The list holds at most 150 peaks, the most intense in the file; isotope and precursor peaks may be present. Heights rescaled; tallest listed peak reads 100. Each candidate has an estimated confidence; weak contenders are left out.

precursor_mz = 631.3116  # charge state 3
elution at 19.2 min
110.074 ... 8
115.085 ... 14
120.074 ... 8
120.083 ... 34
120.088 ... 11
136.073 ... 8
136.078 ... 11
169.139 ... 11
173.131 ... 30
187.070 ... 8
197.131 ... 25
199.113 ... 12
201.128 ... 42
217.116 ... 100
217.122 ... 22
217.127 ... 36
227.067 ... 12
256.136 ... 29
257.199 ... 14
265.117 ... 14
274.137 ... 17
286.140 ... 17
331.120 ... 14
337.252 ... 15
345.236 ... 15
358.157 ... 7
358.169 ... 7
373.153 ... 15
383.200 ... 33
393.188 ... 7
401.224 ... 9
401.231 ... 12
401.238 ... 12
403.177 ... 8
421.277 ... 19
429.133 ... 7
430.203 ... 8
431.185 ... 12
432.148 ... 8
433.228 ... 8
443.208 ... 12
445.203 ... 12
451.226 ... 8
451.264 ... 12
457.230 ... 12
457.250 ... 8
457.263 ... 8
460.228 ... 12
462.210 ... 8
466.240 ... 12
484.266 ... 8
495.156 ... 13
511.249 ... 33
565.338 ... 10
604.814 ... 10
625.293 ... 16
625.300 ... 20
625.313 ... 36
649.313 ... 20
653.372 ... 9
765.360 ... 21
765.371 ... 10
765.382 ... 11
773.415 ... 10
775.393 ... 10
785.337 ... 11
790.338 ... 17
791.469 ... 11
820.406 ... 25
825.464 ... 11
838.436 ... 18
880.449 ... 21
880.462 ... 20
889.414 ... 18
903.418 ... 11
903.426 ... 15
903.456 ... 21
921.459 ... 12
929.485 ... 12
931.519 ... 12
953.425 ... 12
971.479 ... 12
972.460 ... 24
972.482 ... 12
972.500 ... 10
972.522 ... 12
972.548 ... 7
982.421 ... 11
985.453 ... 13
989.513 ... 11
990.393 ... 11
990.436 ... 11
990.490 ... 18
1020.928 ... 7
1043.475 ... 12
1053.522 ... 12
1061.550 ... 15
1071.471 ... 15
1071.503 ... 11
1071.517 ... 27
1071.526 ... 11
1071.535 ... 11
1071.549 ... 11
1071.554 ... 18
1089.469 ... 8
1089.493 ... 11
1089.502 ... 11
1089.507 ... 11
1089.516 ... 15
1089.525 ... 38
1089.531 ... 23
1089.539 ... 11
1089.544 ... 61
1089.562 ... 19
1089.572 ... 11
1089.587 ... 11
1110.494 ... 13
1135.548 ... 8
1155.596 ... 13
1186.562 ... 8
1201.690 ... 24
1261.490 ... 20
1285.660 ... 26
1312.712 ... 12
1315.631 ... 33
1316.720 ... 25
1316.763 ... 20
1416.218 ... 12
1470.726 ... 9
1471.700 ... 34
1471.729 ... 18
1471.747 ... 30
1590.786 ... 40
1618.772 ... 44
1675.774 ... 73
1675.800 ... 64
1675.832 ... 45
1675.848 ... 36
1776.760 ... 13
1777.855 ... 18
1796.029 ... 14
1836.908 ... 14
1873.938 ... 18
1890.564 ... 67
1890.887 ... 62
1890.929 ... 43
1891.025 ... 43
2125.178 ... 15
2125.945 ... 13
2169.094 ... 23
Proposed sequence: TVNWQHHSVPVEGFGPT, almost certain, 99%
Precursor error: +6.2 ppm; Intensity explained: 26%; Backbone bonds with an ion: 9 of 16; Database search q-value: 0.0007; Protein match: HLA class II histocompatibility antigen, DM alpha chain (HLA-DMA, P28067); Residues: 158-174; Organism: Homo sapiens; Order not shown by the fragments: T1-V2, N3-H7, E12-G13, P16-T17
Fragment matches: 110.074 -> imm. H, 120.083 -> imm. F, 173.131 -> a_2, 199.113 -> y_2-H2O, 201.128 -> b_2, 217.116 -> y_2, 256.136 -> y_3-H2O, 274.137 -> y_3, 286.140 -> internal-VEG, 443.208 -> b_7-H2O 2+, 460.228 -> y_5-H2O, 625.300 -> p-H2O 3+, 838.436 -> b_15 2+, 903.426 -> b_7, 971.479 -> y_10-H2O, 972.460 -> b_8-H2O, 972.482 -> y_10-H2O M+1, 989.513 -> y_10, 990.490 -> b_8, 1071.517 -> b_9-H2O, 1089.525 -> b_9, 1186.562 -> b_10, 1285.660 -> b_11, 1471.700 -> b_13, 1590.786 -> a_14, 1618.772 -> b_14, 1675.800 -> b_15

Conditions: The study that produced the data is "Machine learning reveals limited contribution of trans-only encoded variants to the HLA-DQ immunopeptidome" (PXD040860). Taxonomy: Homo sapiens. Sample conditions: run type: fraction series; strain: IHW09075; material: HLA-homozygous B lymphoblastoid cells; medium: RPMI with 15% fetal bovine serum and sodium pyruvate; extract: HLA-DQ-bound peptides (SPVL3 antibody affinity eluate); fraction: RP-HPLC fraction 21. The experiment did not involve protease digestion of the sample. The measurements were made on TripleTOF 5600.